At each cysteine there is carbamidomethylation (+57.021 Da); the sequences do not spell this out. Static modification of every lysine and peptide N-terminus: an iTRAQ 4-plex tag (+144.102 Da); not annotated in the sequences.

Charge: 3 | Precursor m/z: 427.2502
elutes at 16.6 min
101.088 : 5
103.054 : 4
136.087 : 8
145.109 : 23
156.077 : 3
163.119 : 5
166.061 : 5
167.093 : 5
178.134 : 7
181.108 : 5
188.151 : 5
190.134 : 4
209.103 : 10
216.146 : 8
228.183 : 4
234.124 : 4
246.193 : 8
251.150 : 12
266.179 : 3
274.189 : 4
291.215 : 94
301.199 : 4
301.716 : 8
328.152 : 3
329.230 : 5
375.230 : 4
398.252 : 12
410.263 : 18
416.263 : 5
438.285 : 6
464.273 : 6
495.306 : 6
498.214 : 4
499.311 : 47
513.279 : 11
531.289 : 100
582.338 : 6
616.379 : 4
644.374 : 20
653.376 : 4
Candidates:
1) ALSDLHAHK (prob. 99%)
Mods: only the fixed ones
Precursor error: -0.0 ppm
Bond coverage: 7 of 8
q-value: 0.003
Protein's organism: Homo sapiens
Explained peaks:
145.109  cleaved tag
181.108  int(HA-CO)
188.151  a1
209.103  int(HA)
216.146  b1
251.150  int(LH)
274.189  y1-NH3
291.215  y1
329.230  b2
375.230  y5^2
398.252  b3-H2O
410.263  y2-H2O
416.263  b3
499.311  y3
513.279  b4-H2O
531.289  b4
616.379  a5
644.374  b5

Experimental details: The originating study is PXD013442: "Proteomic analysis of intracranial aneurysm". Sample from Homo sapiens. Pooled tissue disrupted in liquid nitrogen, lysed in 0.5% SDS/100 mM TEAB, BCA assay; serum pooled and depleted with MARS-14 column; iTRAQ labelling; LC-MS/MS on LTQ Orbitrap. Conditions of this sample: material: brain vessel tissue; groups in itraq mix: control and three intracranial aneurysm subgroups (pooled). Cleaved with trypsin. Instrument used: LTQ Orbitrap. Fragmentation used: HCD.